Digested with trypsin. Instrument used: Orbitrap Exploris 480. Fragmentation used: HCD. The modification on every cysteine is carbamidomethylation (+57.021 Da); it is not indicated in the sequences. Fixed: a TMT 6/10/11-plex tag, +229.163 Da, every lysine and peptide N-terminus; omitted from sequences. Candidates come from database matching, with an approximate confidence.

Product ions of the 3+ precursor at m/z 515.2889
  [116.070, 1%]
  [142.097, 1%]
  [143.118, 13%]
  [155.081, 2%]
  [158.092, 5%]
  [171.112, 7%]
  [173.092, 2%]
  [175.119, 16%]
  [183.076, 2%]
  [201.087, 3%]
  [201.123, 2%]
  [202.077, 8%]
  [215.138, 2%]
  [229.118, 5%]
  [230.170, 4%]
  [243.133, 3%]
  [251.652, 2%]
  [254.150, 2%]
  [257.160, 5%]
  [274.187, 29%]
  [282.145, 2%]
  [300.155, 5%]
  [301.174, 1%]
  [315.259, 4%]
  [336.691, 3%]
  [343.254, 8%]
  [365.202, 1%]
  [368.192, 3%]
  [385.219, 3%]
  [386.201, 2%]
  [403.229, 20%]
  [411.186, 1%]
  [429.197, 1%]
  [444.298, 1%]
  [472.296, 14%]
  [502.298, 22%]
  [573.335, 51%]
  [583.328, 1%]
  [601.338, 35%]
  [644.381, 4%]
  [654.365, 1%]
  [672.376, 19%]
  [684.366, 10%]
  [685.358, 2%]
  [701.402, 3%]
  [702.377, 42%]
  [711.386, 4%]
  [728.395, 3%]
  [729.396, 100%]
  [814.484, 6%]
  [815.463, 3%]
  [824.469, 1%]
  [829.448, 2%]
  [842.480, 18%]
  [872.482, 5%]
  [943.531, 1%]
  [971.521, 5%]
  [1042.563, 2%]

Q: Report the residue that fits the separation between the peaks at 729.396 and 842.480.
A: Gap of 113.084 observed, consistent with residue mass 113.084 for leucine or isoleucine (L/I).

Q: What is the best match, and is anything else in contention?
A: IEEAGLEAVEVR, 0.99

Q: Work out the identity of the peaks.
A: y1 = 175.119, y2 = 274.187, y3 = 403.229, y4 = 502.298, y4^2 = 251.652, y5 = 573.335, y6 = 702.377, y7 = 815.463, y8 = 872.482, b1 = 343.254, b2 = 472.296, b3 = 601.338, b4 = 672.376, b5 = 729.396, b6 = 842.480, b7 = 971.521, b8 = 1042.563, y1-NH3 = 158.092, y2-NH3 = 257.160, y3-H2O = 385.219, y3-NH3 = 386.201, y6-H2O = 684.366, b3-H2O = 583.328, b4-H2O = 654.365, b5-H2O = 711.386, b6-H2O = 824.469, a1 = 315.259, a2 = 444.298, a4 = 644.381, a5 = 701.402, a6 = 814.484, a7 = 943.531, int(GL-CO) = 143.118, int(GL) = 171.112, int(EA-CO) = 173.092, int(EA-H2O) = 183.076, int(EA) = 201.087, int(VE-CO) = 201.123, int(LE-CO) = 215.138, int(VE) = 229.118, int(LE) = 243.133, int(GLE-H2O) = 282.145, int(GLE) = 300.155, int(EAVE) = 429.197, tag ion = 230.170

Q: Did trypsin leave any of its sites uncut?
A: It has none.

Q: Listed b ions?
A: b1, b2, b3, b4, b5, b6, b7 and b8.

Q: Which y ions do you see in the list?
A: y1, y2, y3, y4, y5, y6, y7 and y8.